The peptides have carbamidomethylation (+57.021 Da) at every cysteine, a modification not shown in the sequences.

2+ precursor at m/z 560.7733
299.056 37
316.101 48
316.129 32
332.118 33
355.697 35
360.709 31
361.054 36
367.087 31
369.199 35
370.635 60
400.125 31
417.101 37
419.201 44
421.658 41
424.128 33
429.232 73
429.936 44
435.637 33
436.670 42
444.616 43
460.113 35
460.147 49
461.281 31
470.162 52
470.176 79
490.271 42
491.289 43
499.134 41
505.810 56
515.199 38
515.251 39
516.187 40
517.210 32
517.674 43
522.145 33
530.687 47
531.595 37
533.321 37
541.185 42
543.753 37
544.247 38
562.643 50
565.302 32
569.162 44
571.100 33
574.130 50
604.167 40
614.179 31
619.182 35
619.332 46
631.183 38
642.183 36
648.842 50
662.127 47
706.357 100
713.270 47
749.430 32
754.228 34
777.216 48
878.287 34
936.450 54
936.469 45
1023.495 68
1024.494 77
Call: PSMVSLEETK (65%)
Peak assignments:
316.129 → b3
619.332 → y5
706.357 → y6
936.469 → y8
1023.495 → y9
1024.494 → y9 isotope

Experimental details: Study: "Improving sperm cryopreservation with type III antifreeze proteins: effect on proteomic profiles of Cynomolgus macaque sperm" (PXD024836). Sample conditions: organism: Macaca fascicularis; material: sperm. Proteolysis was carried out with trypsin. Which instrument? timsTOF Pro.